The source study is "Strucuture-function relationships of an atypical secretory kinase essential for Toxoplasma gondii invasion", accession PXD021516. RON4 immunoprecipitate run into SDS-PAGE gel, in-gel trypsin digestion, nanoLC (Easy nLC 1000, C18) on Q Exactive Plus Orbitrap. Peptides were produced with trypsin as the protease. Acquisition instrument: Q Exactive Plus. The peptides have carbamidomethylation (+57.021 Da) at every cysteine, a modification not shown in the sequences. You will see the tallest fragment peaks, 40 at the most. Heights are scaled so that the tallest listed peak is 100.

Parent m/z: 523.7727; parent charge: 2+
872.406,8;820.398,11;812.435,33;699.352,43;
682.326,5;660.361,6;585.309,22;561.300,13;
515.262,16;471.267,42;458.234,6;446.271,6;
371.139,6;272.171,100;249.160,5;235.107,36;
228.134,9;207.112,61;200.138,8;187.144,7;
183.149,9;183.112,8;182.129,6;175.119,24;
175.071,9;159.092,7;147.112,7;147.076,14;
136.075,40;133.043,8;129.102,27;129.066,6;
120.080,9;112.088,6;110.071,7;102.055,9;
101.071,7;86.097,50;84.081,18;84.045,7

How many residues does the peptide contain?
The peptide is 9 residues long.

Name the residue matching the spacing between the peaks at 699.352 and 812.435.
Gap 113.083: leucine or isoleucine (L/I), residue mass 113.084.

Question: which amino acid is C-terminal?
Arginine (R).

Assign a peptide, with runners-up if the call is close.
AYLNNPAQR
Estimated probability: 99%

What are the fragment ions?
- 175.119: y1
- 471.267: y4
- 585.309: y5
- 699.352: y6
- 812.435: y7
- 235.107: b2
- 682.326: y6-17
- 207.112: a2
- 515.262: precursor-17(2+)
- 200.138: internal LN-28
- 228.134: internal LN
- 84.045: Imm-Q-17
- 86.097: Imm-L/I
- 101.071: Imm-Q
- 112.088: Imm-R-17
- 136.075: Imm-Y

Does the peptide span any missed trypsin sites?
Count: 0.

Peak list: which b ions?
b2.

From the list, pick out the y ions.
y1, y4, y5, y6 and y7.